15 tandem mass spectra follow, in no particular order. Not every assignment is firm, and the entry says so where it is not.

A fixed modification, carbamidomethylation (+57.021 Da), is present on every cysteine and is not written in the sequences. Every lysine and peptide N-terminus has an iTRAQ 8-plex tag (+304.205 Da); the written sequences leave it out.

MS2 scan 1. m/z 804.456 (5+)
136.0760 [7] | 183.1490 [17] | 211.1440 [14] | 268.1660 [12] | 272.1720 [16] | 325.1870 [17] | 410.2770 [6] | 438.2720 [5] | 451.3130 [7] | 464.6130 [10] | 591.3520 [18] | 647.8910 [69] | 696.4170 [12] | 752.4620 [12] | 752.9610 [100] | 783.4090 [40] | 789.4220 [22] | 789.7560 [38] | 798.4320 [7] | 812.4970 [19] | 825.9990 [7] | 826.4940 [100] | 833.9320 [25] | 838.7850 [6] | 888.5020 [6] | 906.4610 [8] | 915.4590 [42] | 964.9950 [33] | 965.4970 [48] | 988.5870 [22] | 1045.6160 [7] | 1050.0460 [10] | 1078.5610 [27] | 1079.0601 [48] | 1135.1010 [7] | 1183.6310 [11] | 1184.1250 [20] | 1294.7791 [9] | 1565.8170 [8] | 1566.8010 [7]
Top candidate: KDSEILPLFPLGGIVYTPNSEHILNIFEPR via the M+1 peak
P(correct): 0.99
Fragment annotation: 752.9610 = b8 2+; 826.4940 = b9 2+; 647.8910 = b6 2+; 1079.0601 = y19 2+ isotope; 965.4970 = y16 2+ isotope; 915.4590 = y15 2+; 783.4090 = y13 2+; 789.7560 = y21 3+ isotope; 964.9950 = y16 2+; 1078.5610 = y19 2+; 833.9320 = y14 2+; 988.5870 = b13 2+; 789.4220 = y21 3+; 1184.1250 = y21 2+ isotope; 591.3520 = b5 2+; 325.1870 = PLGG internal; 183.1490 = LP-CO internal; 272.1720 = y2; 211.1440 = LP internal; 696.4170 = b7 2+; 268.1660 = PLG internal; 1183.6310 = y21 2+; 1050.0460 = y18 2+; 1294.7791 = b6; 1565.8170 = y13; 906.4610 = y15-H2O 2+; 1135.1010 = y20 2+; 136.0760 = immonium Y; 888.5020 = y7; 438.2720 = PLGGI internal

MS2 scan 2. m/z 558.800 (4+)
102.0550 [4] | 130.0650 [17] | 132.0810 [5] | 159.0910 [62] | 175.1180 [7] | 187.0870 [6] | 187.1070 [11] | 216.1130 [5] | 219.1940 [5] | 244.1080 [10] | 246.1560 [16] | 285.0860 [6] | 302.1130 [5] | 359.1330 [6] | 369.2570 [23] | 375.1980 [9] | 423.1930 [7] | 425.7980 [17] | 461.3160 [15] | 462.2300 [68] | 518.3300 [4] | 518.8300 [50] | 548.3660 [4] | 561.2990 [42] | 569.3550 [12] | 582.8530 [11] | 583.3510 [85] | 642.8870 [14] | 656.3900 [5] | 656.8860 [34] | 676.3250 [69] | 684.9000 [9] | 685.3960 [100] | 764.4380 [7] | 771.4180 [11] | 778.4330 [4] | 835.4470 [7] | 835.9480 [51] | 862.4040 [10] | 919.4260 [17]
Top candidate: KLADEFGWDVSEAR via the M+1 peak
P(correct): 0.99
Fragment annotation: 685.3960 = b7 2+; 583.3510 = b5 2+; 676.3250 = y6; 462.2300 = y4; 159.0910 = immonium W; 835.9480 = b9 2+; 518.8300 = b4 2+; 561.2990 = y5; 656.8860 = b6 2+; 369.2570 = b1 2+; 425.7980 = b2 2+; 919.4260 = y8; 246.1560 = y2; 461.3160 = b3 2+; 187.1070 = VS internal; 862.4040 = y7; 244.1080 = GW internal; 375.1980 = y3; 175.1180 = y1; 423.1930 = y7-NH3 2+; 359.1330 = GWD internal; 302.1130 = WD internal; 216.1130 = GW-CO internal; 102.0550 = immonium E; 778.4330 = b8 2+

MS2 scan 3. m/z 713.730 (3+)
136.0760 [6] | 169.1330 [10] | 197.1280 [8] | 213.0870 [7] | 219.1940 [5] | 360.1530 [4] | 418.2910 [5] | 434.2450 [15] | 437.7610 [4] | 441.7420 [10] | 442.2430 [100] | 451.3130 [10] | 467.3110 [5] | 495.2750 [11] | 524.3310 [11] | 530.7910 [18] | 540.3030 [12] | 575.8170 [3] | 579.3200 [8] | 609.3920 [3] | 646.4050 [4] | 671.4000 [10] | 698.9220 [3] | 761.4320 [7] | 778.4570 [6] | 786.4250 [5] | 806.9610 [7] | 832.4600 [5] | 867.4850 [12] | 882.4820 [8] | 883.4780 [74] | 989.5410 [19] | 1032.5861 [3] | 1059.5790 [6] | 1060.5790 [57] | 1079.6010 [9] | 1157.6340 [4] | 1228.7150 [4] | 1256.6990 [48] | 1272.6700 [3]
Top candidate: unknown

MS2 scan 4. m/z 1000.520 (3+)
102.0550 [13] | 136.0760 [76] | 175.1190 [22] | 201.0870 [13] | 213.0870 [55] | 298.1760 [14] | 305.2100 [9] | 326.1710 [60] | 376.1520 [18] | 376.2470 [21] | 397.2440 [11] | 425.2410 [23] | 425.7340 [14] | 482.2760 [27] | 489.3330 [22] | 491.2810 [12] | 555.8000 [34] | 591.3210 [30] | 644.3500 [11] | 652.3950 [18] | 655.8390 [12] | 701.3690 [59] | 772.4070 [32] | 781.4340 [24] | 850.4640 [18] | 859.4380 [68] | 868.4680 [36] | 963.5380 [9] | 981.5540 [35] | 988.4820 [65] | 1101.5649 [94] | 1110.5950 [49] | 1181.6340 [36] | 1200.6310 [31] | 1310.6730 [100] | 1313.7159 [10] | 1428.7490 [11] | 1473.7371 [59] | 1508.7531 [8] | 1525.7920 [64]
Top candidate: ALYESIEAEYPDLVLESAGNNQIR via the M+1 peak
P(correct): 0.99
Fragment annotation: 1310.6730 = b9; 1101.5649 = y10; 136.0760 = immonium Y; 859.4380 = y8; 988.4820 = y9; 1525.7920 = y14; 326.1710 = PDL internal; 1473.7371 = b10; 701.3690 = y6; 213.0870 = PD internal; 1110.5950 = b7; 868.4680 = b5; 1181.6340 = b8; 981.5540 = b6; 772.4070 = y7; 1200.6310 = y11; 781.4340 = b4; 425.2410 = PDLV internal; 175.1190 = y1; 489.3330 = b2; 376.2470 = b1; 652.3950 = b3; 850.4640 = b5-H2O; 376.1520 = YPD internal; 201.0870 = EA internal; 102.0550 = immonium E; 644.3500 = y5; 1428.7490 = y13; 1313.7159 = y12; 963.5380 = b6-H2O; 305.2100 = tag ion; 1508.7531 = y14-NH3

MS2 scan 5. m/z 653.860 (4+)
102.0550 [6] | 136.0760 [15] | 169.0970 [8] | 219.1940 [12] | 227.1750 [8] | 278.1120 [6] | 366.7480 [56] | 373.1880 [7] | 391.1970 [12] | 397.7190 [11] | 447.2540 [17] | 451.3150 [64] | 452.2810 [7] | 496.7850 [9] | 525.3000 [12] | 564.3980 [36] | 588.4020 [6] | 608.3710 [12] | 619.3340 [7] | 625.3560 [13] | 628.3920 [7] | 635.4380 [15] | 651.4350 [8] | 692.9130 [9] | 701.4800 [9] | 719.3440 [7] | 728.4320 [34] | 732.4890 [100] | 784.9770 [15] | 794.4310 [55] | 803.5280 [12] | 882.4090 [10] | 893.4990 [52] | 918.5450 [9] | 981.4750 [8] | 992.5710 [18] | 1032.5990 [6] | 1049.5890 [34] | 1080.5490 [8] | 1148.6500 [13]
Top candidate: FGVGEVVGVTGDGTNDAPALK via the M+1 peak
P(correct): 0.98
Fragment annotation: 732.4890 = y4; 451.3150 = y1; 366.7480 = y4 2+; 794.4310 = b5; 893.4990 = b6; 564.3980 = y2; 1049.5890 = b8; 992.5710 = b7; 635.4380 = y3; 1148.6500 = b9; 803.5280 = y5; 608.3710 = b3; 918.5450 = y6; 169.0970 = AP internal; 452.2810 = b1; 1032.5990 = y7; 102.0550 = immonium E

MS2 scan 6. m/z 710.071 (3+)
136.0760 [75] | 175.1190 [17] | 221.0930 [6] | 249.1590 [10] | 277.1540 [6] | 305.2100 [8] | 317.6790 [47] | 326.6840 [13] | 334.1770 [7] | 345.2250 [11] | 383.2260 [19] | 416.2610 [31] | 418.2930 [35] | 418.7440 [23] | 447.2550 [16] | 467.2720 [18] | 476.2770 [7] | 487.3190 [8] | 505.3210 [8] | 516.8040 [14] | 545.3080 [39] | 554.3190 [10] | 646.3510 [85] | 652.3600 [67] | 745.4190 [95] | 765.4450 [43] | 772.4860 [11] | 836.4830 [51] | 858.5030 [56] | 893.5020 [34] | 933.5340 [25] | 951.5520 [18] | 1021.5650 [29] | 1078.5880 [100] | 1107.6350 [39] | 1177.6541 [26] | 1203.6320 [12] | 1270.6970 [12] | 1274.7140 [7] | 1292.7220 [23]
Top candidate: ISM(diox)LAVVGYLVTEAGIR
P(correct): 0.90
Fragment annotation: 1078.5880 = y10; 745.4190 = y7; 646.3510 = y6; 136.0760 = immonium Y; 858.5030 = y8; 545.3080 = y5; 1107.6350 = b8; 418.2930 = b1; 416.2610 = y4; 1021.5650 = y9; 1177.6541 = y11; 933.5340 = b6-H2O; 951.5520 = b6; 175.1190 = y1; 1270.6970 = b9; 345.2250 = y3; 249.1590 = YL-CO internal; 305.2100 = tag ion; 487.3190 = b2-H2O; 334.1770 = GYL internal; 221.0930 = GY internal; 277.1540 = YL internal

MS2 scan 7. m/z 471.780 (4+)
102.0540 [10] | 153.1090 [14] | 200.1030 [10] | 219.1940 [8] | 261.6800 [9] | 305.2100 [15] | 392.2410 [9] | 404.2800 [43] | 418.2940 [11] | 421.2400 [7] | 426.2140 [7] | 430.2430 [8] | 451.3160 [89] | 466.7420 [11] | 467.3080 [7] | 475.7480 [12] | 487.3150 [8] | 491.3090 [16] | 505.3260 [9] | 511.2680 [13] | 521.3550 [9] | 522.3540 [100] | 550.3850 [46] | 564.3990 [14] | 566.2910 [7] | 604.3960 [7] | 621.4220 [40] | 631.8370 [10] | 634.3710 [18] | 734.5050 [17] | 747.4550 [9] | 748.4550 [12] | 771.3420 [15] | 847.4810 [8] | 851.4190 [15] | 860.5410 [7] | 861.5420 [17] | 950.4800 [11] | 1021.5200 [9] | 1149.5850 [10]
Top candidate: VTEGCVAQIVAK via the M+1 peak
P(correct): 0.99
Fragment annotation: 522.3540 = y2; 451.3160 = y1; 404.2800 = b1; 621.4220 = y3; 634.3710 = b3; 734.5050 = y4; 305.2100 = tag ion; 851.4190 = b5; 950.4800 = b6; 200.1030 = AQ internal; 1149.5850 = b8; 102.0540 = immonium E; 505.3260 = b2; 261.6800 = y2 2+; 1021.5200 = b7; 487.3150 = b2-H2O; 467.3080 = y6 2+; 604.3960 = y3-NH3

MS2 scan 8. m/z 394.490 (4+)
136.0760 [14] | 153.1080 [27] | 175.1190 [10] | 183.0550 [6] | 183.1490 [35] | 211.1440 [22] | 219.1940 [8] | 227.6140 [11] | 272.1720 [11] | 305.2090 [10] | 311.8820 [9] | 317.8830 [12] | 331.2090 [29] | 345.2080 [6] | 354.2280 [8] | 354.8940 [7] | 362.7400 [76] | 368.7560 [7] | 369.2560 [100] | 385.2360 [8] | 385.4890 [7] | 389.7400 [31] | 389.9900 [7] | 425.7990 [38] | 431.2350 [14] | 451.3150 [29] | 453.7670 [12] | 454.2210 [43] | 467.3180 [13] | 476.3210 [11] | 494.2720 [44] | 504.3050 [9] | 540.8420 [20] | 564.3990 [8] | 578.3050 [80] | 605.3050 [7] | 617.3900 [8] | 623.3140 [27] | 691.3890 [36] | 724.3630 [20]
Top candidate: KLTEYGVR via the M+1 peak
P(correct): 0.99
Fragment annotation: 369.2560 = b1 2+; 494.2720 = y4; 425.7990 = b2 2+; 389.7400 = parent-H2O 4+; 331.2090 = y3; 623.3140 = y5; 540.8420 = b4 2+; 724.3630 = y6; 136.0760 = immonium Y; 467.3180 = b3-H2O 2+; 476.3210 = b3 2+; 175.1190 = y1; 389.9900 = parent-NH3 4+; 605.3050 = y5-H2O

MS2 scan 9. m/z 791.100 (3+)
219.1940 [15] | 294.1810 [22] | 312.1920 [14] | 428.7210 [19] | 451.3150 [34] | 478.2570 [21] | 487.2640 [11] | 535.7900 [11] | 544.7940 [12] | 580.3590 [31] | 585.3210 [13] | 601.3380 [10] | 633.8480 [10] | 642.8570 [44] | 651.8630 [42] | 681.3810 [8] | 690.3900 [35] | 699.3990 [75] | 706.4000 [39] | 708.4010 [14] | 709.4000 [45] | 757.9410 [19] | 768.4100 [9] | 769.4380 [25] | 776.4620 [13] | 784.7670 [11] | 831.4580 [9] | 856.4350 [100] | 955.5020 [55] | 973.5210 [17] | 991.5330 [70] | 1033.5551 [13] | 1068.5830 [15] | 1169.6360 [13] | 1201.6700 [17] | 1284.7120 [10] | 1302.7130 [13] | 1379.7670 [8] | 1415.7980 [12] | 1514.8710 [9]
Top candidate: QTATPSTPLTLVM(ox)EEK via the M+1 peak
P(correct): 0.99
Fragment annotation: 856.4350 = y4; 991.5330 = b7; 955.5020 = y5; 709.4000 = y3; 706.4000 = b4; 690.3900 = y9 2+; 451.3150 = y1; 580.3590 = y2; 769.4380 = parent-CH4SO 3+; 294.1810 = TPL-H2O internal; 478.2570 = y5 2+; 428.7210 = y4 2+; 1201.6700 = b9; 973.5210 = b7-H2O; 1068.5830 = y6; 312.1920 = TPL internal; 1302.7130 = b10; 1169.6360 = y7; 585.3210 = y7 2+; 1415.7980 = b11; 784.7670 = parent-H2O 3+; 1284.7120 = b10-H2O; 1514.8710 = b12; 1379.7670 = y9; 681.3810 = y9-H2O 2+

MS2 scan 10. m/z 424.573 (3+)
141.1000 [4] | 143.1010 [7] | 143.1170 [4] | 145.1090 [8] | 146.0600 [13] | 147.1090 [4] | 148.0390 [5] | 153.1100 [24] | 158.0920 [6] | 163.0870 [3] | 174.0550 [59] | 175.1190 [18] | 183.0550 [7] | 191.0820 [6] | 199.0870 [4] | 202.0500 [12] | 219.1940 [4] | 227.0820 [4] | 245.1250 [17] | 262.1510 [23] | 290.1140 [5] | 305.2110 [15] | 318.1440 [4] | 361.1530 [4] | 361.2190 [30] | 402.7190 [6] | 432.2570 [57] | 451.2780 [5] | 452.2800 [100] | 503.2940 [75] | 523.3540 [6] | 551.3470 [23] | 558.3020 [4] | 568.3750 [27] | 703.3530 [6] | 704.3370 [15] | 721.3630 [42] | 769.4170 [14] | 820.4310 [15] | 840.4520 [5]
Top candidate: FVW(diox)AAVSR
P(correct): 0.90
Fragment annotation: 452.2800 = b1; 503.2940 = y5; 432.2570 = y4; 721.3630 = y6; 361.2190 = y3; 551.3470 = b2; 262.1510 = y2; 175.1190 = y1; 245.1250 = y2-NH3; 305.2110 = tag ion; 820.4310 = y7; 704.3370 = y6-NH3; 769.4170 = b3; 158.0920 = y1-NH3; 703.3530 = y6-H2O; 523.3540 = a2; 290.1140 = W(diox)A internal; 840.4520 = b4; 361.1530 = W(diox)AA internal; 318.1440 = VW(diox) internal

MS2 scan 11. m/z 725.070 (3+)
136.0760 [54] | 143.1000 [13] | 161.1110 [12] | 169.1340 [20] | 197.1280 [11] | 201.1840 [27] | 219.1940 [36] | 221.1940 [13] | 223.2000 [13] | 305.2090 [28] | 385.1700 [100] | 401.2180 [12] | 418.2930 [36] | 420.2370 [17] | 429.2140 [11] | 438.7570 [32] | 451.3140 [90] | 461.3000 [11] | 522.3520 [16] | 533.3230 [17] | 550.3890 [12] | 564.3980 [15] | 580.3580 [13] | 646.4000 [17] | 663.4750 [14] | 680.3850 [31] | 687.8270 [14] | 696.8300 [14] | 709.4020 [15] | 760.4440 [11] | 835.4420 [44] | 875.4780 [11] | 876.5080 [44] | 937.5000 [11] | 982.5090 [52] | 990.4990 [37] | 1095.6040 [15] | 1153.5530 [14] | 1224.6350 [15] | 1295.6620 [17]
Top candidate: INTSDFLEAPVNDK via the M+2 peak
P(correct): 0.99
Fragment annotation: 451.3140 = y1; 982.5090 = b6; 835.4420 = b5; 876.5080 = y5; 418.2930 = b1; 438.7570 = y5 2+; 680.3850 = y3; 305.2090 = tag ion; 1295.6620 = b9; 1224.6350 = b8; 1095.6040 = b7

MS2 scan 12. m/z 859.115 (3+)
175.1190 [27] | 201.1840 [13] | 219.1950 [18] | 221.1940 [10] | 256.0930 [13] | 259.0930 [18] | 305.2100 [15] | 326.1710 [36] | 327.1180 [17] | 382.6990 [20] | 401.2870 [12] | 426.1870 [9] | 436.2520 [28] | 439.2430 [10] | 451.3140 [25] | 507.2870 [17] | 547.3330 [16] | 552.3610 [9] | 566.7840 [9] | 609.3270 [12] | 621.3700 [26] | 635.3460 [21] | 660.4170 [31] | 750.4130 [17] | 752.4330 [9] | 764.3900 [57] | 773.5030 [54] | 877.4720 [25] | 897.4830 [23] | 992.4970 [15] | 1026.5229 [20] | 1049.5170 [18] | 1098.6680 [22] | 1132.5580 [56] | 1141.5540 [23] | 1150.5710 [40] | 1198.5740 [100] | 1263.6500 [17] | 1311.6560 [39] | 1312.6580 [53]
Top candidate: MAQEIDGTILGDEFEGYILR via the M+1 peak
P(correct): 0.99
Fragment annotation: 1198.5740 = y10; 764.3900 = b4; 1132.5580 = b8-H2O; 1312.6580 = y11 isotope; 1150.5710 = b8; 1311.6560 = y11; 436.2520 = b1; 175.1190 = y1; 621.3700 = y5; 877.4720 = b5; 1141.5540 = y9; 897.4830 = y7; 635.3460 = b3; 1026.5229 = y8; 1049.5170 = b7; 507.2870 = b2; 1263.6500 = b9; 750.4130 = y6; 992.4970 = b6; 305.2100 = tag ion; 401.2870 = y3

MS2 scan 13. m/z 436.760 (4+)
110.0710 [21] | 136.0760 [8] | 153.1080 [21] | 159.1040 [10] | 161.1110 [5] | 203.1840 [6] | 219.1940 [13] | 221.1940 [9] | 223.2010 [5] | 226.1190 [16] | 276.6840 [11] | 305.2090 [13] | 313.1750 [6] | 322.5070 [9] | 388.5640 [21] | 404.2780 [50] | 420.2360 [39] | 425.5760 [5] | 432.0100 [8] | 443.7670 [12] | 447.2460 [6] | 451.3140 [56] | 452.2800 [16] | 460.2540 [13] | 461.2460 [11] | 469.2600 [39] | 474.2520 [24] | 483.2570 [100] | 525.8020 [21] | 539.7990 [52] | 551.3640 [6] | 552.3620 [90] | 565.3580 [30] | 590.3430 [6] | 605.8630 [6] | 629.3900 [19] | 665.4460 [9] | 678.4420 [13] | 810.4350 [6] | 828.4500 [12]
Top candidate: DLGHTHLITK via the M+1 peak
P(correct): 0.99
Fragment annotation: 483.2570 = b6 2+; 552.3620 = y2; 451.3140 = y1; 539.7990 = b7 2+; 420.2360 = b1; 474.2520 = b6-H2O 2+; 110.0710 = immonium H; 305.2090 = tag ion; 828.4500 = b5; 276.6840 = y2 2+; 322.5070 = b6 3+; 665.4460 = y3; 432.0100 = parent-H2O 4+; 590.3430 = b3; 810.4350 = b5-H2O; 605.8630 = y8 2+

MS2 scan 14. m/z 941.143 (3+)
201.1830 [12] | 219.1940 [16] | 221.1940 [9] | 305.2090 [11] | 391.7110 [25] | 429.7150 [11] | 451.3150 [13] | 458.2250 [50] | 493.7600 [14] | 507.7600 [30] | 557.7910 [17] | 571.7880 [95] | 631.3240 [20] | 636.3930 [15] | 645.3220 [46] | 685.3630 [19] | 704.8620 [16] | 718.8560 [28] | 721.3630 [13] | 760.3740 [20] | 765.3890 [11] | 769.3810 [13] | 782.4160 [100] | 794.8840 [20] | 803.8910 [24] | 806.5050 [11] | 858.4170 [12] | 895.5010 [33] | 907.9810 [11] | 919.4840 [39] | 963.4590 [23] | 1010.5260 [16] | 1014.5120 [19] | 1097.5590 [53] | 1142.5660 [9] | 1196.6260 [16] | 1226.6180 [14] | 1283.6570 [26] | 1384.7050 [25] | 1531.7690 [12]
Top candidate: AESEHGVQFFTSVSDLPPVQEGR via the M+1 peak
P(correct): 0.99
Fragment annotation: 782.4160 = y7; 571.7880 = b8 2+; 1097.5590 = y10; 458.2250 = b6 2+; 645.3220 = b9 2+; 895.5010 = y8; 507.7600 = b7 2+; 718.8560 = b10 2+; 1283.6570 = y12; 1384.7050 = y13; 391.7110 = y7 2+; 803.8910 = b12-H2O 2+; 963.4590 = b15 2+; 760.3740 = b11-H2O 2+; 685.3630 = y6; 1014.5120 = b7; 1196.6260 = y11; 1010.5260 = y9; 769.3810 = b11 2+; 721.3630 = b4; 858.4170 = b5; 1531.7690 = y14; 765.3890 = y7-NH3; 429.7150 = b5 2+; 305.2090 = tag ion; 1142.5660 = b8

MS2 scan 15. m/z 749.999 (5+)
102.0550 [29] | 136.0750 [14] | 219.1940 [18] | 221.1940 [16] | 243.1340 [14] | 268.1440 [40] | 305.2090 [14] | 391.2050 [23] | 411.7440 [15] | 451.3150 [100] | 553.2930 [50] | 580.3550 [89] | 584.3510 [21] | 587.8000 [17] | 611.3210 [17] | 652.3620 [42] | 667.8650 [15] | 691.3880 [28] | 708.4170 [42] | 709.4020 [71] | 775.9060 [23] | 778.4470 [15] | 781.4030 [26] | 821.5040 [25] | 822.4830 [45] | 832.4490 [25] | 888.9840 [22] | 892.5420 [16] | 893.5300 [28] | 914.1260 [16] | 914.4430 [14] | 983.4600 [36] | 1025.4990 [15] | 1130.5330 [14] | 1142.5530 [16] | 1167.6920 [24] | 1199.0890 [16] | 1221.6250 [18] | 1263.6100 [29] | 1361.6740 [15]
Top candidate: TM(ox)VESDFEQIGQFLHEALEITLAIQEK via the M+2 peak
P(correct): 0.35
Close rivals: TM(ox)VESDFEQIGQ(deam)FLHEALEITLAIQEK via the M+1 peak (confidence 0.25); TM(ox)VESDFEQ(deam)IGQFLHEALEITLAIQEK via the M+1 peak (confidence 0.25); another sequence or form (confidence 0.15)
Fragment annotation (top candidate): 451.3150 = y1; 580.3550 = y2; 553.2930 = b2; 822.4830 = y12-H2O 2+; 652.3620 = b3; 708.4170 = y3; 983.4600 = b6; 102.0550 = immonium E; 691.3880 = y3-NH3; 781.4030 = b4; 821.5040 = y4; 892.5420 = y5; 1361.6740 = b21-NH3 2+; 1130.5330 = b7; 243.1340 = LE internal; 305.2090 = tag ion

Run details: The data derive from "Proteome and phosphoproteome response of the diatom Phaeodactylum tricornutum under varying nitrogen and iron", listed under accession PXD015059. The sample was sourced from Phaeodactylum tricornutum. For digestion, trypsin was used. The measurements were made on LTQ Orbitrap Velos.